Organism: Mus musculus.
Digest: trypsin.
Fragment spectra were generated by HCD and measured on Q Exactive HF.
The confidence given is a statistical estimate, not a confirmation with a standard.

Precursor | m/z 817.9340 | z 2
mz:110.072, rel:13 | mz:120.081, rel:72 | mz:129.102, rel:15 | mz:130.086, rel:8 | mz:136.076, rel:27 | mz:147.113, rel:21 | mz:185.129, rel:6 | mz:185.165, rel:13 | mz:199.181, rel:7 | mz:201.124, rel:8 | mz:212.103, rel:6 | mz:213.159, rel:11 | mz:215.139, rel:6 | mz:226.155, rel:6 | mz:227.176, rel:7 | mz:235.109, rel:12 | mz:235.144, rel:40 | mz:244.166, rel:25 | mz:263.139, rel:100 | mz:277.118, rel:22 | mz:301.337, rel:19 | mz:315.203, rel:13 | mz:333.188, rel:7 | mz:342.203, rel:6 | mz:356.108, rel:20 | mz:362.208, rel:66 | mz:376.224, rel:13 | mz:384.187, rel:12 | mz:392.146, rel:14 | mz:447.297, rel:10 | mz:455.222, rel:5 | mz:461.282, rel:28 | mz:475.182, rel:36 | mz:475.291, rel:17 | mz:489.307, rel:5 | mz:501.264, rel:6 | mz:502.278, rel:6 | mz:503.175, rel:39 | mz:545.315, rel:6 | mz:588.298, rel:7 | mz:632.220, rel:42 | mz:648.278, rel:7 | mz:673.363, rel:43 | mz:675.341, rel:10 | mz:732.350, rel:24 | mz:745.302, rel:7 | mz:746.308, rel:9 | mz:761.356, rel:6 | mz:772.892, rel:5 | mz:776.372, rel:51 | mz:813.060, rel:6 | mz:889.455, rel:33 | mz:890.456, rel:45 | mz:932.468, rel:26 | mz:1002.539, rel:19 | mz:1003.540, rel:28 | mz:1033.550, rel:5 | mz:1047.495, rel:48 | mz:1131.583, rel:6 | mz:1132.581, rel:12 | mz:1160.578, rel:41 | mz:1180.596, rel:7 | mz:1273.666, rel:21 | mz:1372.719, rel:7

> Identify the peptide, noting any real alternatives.
- VYVIIDLSGSSGEAPK, probability 99%

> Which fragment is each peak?
129.10 -> y1-H2O, 130.09 -> y1-NH3, 136.08 -> imm. Y, 147.11 -> y1, 185.17 -> internal-VI-CO, 199.18 -> internal-II-CO, 201.12 -> internal-LS, 213.16 -> internal-VI, 226.16 -> y2-H2O, 227.18 -> internal-II, 235.14 -> a2, 244.17 -> y2, 263.14 -> b2, 315.20 -> y3, 342.20 -> internal-IID, 362.21 -> b3, 376.22 -> internal-YVI, 447.30 -> a4, 475.29 -> b4, 489.31 -> internal-YVII, 501.26 -> y5, 588.30 -> y6, 732.35 -> y8, 932.47 -> y10, 1047.50 -> y11, 1160.58 -> y12, 1273.67 -> y13, 1372.72 -> y14

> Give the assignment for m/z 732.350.
m/z 732.350: y8, the last 8 residues (GSSGEAPK), charge 1+.

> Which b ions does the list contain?
b2, b3 and b4.

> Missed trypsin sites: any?
No missed sites.